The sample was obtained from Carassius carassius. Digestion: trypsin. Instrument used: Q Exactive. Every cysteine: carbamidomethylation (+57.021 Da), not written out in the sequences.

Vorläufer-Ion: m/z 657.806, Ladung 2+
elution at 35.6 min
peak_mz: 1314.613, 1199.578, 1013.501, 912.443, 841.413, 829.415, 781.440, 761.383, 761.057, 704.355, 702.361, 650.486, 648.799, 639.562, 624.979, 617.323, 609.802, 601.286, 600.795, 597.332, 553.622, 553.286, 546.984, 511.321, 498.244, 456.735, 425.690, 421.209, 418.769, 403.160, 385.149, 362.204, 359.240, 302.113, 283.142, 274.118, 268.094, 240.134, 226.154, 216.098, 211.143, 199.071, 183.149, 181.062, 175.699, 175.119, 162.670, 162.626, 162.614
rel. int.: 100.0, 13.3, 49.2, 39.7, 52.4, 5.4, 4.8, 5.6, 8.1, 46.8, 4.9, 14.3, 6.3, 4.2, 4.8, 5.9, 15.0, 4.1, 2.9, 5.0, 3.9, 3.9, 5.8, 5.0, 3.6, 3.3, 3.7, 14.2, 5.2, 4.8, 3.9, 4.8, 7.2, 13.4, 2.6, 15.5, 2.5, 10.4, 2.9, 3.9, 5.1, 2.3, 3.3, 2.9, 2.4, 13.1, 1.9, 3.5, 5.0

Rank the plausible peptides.
DWTAHSEEIAR
Probability: 99%

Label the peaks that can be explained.
175.119 = y1 | 274.118 = a2 | 302.113 = b2 | 359.240 = y3 | 385.149 = b3-18 | 403.160 = b3 | 421.209 = y7^2 | 498.244 = y9-18^2 | 617.323 = y5 | 648.799 = parent-18^2 | 704.355 = y6 | 841.413 = y7 | 912.443 = y8 | 1013.501 = y9 | 1199.578 = y10 | 1314.613 = parent

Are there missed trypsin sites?
No, none.